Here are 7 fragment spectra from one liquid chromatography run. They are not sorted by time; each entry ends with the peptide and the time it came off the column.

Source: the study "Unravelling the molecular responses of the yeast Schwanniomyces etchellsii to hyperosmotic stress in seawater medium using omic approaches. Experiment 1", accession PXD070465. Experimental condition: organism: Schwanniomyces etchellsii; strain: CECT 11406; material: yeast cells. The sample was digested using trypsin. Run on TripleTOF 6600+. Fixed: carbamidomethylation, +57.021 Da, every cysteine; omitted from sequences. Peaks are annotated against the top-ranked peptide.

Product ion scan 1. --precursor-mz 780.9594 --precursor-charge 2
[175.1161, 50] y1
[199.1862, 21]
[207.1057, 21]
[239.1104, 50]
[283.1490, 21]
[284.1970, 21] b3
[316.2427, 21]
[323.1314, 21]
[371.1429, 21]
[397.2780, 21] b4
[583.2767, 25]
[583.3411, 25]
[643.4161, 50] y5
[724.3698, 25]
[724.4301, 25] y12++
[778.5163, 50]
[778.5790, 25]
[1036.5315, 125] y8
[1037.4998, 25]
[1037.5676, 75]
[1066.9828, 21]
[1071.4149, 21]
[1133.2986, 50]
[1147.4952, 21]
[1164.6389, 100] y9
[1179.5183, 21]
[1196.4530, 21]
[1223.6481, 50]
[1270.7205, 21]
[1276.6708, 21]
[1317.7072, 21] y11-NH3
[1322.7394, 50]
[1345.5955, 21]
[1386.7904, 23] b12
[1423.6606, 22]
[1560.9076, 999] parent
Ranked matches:
1. LIGLKYDDKIVQR: 0.99
Elution time: 16.6 minutes

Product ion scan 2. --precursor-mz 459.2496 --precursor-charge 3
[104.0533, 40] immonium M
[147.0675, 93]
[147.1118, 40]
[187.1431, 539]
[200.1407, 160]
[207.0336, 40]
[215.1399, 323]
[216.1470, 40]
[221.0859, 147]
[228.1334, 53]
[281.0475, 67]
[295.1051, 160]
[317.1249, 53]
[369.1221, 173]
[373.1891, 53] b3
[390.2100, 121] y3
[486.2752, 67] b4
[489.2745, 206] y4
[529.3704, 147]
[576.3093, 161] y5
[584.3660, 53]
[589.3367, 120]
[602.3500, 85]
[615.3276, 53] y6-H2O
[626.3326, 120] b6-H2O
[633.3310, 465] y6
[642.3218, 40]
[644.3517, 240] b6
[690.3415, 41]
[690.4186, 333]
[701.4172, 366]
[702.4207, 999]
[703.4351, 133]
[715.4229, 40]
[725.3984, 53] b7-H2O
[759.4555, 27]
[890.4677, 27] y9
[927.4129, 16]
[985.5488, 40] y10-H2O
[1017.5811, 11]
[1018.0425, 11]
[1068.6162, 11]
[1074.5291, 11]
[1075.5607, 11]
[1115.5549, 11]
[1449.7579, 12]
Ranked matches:
1. MQLLGTVGSVNTR: 0.99
Elution time: 21.6 minutes

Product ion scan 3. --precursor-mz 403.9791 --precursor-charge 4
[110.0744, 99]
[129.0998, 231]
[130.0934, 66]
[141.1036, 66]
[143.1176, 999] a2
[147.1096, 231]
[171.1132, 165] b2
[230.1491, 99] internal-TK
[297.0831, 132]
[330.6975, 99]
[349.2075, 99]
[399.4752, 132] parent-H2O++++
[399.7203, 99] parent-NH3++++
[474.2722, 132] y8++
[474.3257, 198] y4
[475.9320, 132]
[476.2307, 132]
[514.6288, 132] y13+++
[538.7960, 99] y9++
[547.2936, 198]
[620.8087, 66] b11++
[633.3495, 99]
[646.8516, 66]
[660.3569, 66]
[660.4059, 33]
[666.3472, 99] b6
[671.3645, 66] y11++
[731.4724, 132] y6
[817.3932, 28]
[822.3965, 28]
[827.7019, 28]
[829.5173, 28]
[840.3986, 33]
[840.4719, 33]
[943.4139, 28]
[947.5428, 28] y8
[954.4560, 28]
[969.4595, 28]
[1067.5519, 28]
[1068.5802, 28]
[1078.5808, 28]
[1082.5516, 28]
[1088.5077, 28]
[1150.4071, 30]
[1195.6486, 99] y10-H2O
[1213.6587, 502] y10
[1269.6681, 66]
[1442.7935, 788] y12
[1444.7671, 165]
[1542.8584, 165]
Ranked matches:
1. AVTKHETDKETLLK: 0.99
Elution time: 5.7 minutes

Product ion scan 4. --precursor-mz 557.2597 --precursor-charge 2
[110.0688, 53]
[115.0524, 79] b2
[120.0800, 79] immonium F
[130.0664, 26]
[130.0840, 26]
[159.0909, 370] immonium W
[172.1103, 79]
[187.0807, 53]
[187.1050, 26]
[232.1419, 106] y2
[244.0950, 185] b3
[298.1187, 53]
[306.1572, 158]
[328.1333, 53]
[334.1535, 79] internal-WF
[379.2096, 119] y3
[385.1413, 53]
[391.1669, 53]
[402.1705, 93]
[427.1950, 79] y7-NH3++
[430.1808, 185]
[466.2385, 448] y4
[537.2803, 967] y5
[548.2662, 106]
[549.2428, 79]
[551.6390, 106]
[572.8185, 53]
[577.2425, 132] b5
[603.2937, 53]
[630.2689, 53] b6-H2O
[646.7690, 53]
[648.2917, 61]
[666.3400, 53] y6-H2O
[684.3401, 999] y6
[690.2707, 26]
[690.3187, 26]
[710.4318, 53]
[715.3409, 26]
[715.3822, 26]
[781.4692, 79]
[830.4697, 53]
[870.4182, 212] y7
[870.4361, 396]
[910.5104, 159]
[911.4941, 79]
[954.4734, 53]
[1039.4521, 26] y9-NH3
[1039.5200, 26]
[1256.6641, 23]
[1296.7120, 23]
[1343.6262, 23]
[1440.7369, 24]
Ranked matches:
1. GGEWFASFGR: 0.99
Elution time: 26.8 minutes

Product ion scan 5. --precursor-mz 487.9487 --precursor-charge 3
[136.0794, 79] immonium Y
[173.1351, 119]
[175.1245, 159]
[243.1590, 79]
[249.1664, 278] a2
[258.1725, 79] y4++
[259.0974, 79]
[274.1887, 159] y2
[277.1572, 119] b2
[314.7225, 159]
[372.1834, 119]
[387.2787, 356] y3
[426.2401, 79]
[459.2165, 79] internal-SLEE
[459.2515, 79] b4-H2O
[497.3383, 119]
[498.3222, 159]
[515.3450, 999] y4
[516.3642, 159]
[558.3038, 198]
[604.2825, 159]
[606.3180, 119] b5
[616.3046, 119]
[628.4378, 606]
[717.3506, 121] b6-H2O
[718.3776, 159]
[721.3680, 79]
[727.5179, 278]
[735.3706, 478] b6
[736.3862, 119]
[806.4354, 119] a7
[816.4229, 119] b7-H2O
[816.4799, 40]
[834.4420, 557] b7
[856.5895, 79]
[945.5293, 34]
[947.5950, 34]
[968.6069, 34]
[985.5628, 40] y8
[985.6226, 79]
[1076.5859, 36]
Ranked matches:
1. YLSLEEVIQLVR: 0.99
Elution time: 40.8 minutes

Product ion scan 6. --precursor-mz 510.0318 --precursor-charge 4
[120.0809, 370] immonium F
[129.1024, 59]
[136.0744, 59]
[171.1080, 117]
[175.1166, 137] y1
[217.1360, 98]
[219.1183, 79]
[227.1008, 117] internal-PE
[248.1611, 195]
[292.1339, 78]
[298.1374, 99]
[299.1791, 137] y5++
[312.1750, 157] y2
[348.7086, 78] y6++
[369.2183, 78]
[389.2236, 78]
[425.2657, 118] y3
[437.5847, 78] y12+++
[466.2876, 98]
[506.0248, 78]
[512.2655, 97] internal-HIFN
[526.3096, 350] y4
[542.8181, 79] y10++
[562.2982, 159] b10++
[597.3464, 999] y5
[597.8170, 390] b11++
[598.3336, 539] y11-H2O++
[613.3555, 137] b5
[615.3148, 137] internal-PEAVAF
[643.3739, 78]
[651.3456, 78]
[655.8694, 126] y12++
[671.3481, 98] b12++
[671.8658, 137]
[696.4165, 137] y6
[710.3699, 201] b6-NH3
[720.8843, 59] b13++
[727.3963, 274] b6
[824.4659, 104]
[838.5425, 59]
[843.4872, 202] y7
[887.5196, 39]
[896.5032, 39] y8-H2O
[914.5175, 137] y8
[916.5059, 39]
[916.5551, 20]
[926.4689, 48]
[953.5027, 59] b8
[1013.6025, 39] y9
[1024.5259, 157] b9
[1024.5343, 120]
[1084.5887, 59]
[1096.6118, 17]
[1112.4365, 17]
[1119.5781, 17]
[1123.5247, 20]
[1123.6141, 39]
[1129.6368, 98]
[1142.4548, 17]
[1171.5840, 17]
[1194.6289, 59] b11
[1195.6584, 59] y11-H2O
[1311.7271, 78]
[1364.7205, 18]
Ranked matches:
1. SKHIFNPEAVAFVATLHR: 0.98
Elution time: 23.4 minutes

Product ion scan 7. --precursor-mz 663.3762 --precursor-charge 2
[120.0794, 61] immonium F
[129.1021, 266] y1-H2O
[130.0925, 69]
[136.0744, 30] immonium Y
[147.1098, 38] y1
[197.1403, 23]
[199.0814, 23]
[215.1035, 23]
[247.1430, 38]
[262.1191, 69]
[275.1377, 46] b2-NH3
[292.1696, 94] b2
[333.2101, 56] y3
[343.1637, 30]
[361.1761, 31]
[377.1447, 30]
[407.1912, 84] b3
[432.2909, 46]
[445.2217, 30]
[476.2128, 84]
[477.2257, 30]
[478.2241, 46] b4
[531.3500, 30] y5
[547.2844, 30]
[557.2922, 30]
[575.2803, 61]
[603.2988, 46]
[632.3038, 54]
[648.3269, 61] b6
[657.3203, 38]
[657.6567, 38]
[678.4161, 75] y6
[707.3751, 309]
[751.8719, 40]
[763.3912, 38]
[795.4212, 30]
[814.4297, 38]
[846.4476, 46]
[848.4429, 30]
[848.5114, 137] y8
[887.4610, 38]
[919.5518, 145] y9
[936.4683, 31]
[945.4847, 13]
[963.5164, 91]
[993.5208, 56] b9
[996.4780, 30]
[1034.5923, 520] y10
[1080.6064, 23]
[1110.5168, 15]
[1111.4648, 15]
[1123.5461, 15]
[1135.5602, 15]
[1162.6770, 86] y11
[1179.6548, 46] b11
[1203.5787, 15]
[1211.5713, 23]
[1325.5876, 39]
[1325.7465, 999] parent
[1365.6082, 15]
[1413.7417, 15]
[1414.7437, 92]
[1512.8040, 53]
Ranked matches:
1. YKDAGLFVVSVK: 0.99
Elution time: 20.5 minutes